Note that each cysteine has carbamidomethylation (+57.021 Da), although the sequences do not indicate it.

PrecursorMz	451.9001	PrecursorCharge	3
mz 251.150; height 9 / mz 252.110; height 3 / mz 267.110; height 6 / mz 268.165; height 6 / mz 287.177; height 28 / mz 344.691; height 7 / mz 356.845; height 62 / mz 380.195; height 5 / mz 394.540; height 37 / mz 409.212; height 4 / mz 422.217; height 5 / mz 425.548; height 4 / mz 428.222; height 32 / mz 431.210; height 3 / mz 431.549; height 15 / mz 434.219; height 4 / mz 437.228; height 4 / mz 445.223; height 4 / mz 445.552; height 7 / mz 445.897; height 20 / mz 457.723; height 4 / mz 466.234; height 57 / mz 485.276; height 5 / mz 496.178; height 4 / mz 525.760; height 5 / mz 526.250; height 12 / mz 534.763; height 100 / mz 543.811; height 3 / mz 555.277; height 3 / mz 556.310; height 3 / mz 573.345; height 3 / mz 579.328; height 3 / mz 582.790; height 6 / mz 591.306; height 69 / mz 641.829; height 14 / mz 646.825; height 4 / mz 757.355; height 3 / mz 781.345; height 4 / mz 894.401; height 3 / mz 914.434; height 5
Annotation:
y4	573.345
y4(2+)	287.177
y5(2+) +D	344.691
y6(2+) +E	409.212
y7(2+) +N	466.234
y8(2+) +H	534.763
y8(3+)	356.845
y9(2+) +L	591.306
y9(3+)	394.540
y10(2+) +T	641.829
y10(3+)	428.222
b7	781.345
y7-17	914.434
y7-17(2+)	457.723
y8-18(2+)	525.760
y8-17(2+)	526.250
y9-17(2+)	582.790
b3-18	268.165
prec-18(3+)	445.897
int. LH	251.150
int. HN	252.110
int. HNED	496.178
Proposed peptide: ATLHNEDELRR
ID confidence: 99%
Mods: none; Elemental formula: C55H92N20O20; Monoisotopic mass: 1352.6797 Da; Mass error: -0.9 ppm; Bonds covered: 7 of 10; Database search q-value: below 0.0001; Protein match: DNA ligase (ligA, Q1D0P7); Taxon: Myxococcus xanthus; Residues whose order the peaks leave open: E8-R11

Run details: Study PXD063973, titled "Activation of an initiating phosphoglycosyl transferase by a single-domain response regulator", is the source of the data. This sample is of Myxococcus xanthus DK 1622 origin. Sample details: strain: DK1622 background; material: cells. Proteins were digested with trypsin. For these measurements the instrument was Orbitrap Exploris 480 and fragmentation was done by HCD.